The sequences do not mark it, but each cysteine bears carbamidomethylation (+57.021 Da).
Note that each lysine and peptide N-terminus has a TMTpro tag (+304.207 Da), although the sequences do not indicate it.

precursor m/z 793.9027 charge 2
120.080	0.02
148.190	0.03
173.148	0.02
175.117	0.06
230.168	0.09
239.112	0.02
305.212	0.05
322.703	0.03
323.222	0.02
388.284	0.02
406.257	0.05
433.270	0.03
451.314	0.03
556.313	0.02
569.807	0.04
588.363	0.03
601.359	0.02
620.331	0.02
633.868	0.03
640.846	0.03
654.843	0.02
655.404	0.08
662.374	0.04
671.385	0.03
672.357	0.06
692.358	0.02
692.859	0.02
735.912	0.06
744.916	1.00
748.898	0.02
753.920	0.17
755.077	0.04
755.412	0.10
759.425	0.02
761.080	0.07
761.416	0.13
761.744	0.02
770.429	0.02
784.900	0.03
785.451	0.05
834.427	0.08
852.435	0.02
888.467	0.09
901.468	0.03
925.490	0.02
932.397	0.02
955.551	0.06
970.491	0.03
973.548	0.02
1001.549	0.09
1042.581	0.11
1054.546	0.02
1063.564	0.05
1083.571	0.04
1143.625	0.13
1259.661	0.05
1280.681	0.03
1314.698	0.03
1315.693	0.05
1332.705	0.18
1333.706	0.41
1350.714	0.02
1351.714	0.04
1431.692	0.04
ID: TLS[Phospho]MDKGF (0.99)
PTMs: phosphorylation on S3; Formula: C55[13C]14H114N11[15N]4O22PS; Theoretical neutral mass: 1585.8072 Da; Source protein: ATP-dependent 6-phosphofructokinase, liver type (PFKL, P17858); Position in protein: 773-780; Organism: Homo sapiens; Precursor neutral mass: 1585.791 Da; Order not fixed by the main ion series: L2-S3, K6-F8
Assigned peaks:
655.404  y(3)
770.429  y(4)
901.468  y(5)
406.257  b(1)
932.397  b(5)
970.491  y(6)-H3PO4
1083.571  y(7)-H3PO4
588.363  b(3)-H3PO4
834.427  b(5)-H3PO4
633.868  b(6)-H3PO4(2+)
662.374  b(7)-H3PO4(2+)
744.916  precursor-H3PO4(2+)
784.900  precursor-H2O(2+)
120.080  Imm-F
305.212  intact tag

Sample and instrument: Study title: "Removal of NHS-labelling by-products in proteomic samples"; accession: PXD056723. Species listed for the study: Homo sapiens and Bos taurus. The study develops a post-labelling treatment to reverse over-labelling of serine, threonine and tyrosine residues by NHS-ester isobaric (TMT) reagents, aiming to improve identification and quantitation. A BSA/casein digest was treated with methanol, ammonium hydroxide, hydroxylamine or methylamine, and TMTpro-labelled Expi293 human cell peptides were quenched with Tris, hydroxylamine or methylamine, then pooled and phospho-enriched to test compatibility with phosphopeptides. Experimental condition: strain: Expi293; material: cell line tryptic peptides; treatment: pooled quench conditions; extract: phosphopeptide enriched (Zr IMAC); pooled channels: Tris, hydroxylamine, methylamine quench. The peptides result from digestion with trypsin. Tandem mass spectra were obtained on Orbitrap Ascend by means of HCD fragmentation.